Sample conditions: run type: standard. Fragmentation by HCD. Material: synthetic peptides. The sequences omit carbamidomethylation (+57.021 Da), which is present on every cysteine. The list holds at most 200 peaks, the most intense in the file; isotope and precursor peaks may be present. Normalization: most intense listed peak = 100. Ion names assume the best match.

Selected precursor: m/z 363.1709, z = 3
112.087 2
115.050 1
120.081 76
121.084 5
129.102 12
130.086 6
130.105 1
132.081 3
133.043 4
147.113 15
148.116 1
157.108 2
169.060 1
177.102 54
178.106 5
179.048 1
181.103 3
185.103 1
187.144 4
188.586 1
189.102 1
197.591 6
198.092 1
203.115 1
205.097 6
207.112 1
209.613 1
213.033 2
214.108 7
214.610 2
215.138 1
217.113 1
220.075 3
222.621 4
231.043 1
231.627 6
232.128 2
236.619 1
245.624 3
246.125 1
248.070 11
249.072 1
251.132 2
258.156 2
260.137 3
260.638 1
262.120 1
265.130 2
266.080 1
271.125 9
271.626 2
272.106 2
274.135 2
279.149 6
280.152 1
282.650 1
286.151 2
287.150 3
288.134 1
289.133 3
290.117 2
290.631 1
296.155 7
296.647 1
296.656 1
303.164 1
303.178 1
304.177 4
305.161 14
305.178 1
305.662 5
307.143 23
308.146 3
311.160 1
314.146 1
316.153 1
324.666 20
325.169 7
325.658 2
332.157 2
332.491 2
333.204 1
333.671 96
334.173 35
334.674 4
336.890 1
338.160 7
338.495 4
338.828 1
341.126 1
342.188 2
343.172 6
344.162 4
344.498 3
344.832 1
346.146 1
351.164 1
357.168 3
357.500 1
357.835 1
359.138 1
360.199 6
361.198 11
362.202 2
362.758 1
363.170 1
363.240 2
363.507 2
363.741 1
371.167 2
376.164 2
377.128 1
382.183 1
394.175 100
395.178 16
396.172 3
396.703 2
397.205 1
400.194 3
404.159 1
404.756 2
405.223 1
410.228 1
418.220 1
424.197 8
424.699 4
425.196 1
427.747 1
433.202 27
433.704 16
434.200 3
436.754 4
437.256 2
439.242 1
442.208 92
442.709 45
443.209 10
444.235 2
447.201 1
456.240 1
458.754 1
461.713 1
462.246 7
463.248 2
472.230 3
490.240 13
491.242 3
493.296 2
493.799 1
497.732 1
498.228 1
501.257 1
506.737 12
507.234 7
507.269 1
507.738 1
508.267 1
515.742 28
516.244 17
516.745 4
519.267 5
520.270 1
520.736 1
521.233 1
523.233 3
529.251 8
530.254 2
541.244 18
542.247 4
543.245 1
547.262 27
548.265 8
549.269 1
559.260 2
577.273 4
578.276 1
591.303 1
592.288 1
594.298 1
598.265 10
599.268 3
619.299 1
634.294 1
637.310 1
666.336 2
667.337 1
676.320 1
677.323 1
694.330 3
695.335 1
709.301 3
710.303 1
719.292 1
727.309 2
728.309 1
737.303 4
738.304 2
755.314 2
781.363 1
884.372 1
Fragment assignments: 147.113: y1 +K, 307.143: y2 +C, 394.175: y3 +S, 197.591: y3++, 541.244: y4 +F, 271.125: y4++, 598.265: y5 +G, 727.309: y6 +E, 442.208: y7++ +R, 515.742: y8++ +F, 344.162: y8+++, 205.097: b2 +GF, 361.198: b3 +R, 181.103: b3++, 490.240: b4 +E, 245.624: b4++, 547.262: b5 +G, 274.135: b5++, 694.330: b6 +F, 781.363: b7 +S, 129.102: y1-H2O, 130.086: y1-NH3, 289.133: y2-H2O, 290.117: y2-NH3, 376.164: y3-H2O, 188.586: y3-H2O++, 523.233: y4-H2O, 262.120: y4-H2O++, 290.631: y5-H2O++, 709.301: y6-H2O, 433.202: y7-H2O++, 506.737: y8-H2O++, 472.230: b4-H2O, 236.619: b4-H2O++, 529.251: b5-H2O, 265.130: b5-H2O++, 676.320: b6-H2O, 382.183: b7-H2O++, 177.102: a2, 333.204: a3, 462.246: a4, 519.267: a5, 666.336: a6, 357.168: p-H2O+++, 363.170: p+++, 220.075: internal-SC-CO, 248.070: internal-SC, 258.156: internal-RE-CO, 286.151: internal-RE, 304.177: internal-FR, 343.172: internal-REG, 112.087: imm R-NH3, 120.081: imm F, 133.043: imm C(cam), 121.084: imm F 13C, 130.105: y1-H2O 13C, 148.116: y1 13C, 178.106: a2 13C, 198.092: y3++ 13C, 246.125: b4++ 13C, 249.072: internal-SC 13C, 271.626: y4++ 13C, 305.178: internal-FR 13C, 308.146: y2 13C, 344.498: y8+++ 13C, 344.832: y8+++ 13C2, 357.500: p-H2O+++ 13C, 357.835: p-H2O+++ 13C2, 362.202: b3 13C, 395.178: y3 13C, 433.704: y7-H2O++ 13C, 442.709: y7++ 13C, 443.209: y7++ 13C2, 463.248: a4 13C, 491.242: b4 13C, 507.234: y8-H2O++ 13C, 507.738: y8-H2O++ 13C2, 516.244: y8++ 13C, 516.745: y8++ 13C2, 520.270: a5 13C, 530.254: b5-H2O 13C, 542.247: y4 13C, 543.245: y4 13C2, 548.265: b5 13C, 549.269: b5 13C2, 599.268: y5 13C, 667.337: a6 13C, 677.323: b6-H2O 13C, 695.335: b6 13C, 710.303: y6-H2O 13C, 728.309: y6 13C
Peptide matches:
#1 GFREGFSCK	99%
Mods: only the fixed ones
Elemental formula: C47H70N14O14S
Monoisotopic mass: 1086.4917 Da
Mass error: -0.7 ppm
Cleavages seen: 8 of 8
Neutral mass: 1086.491 Da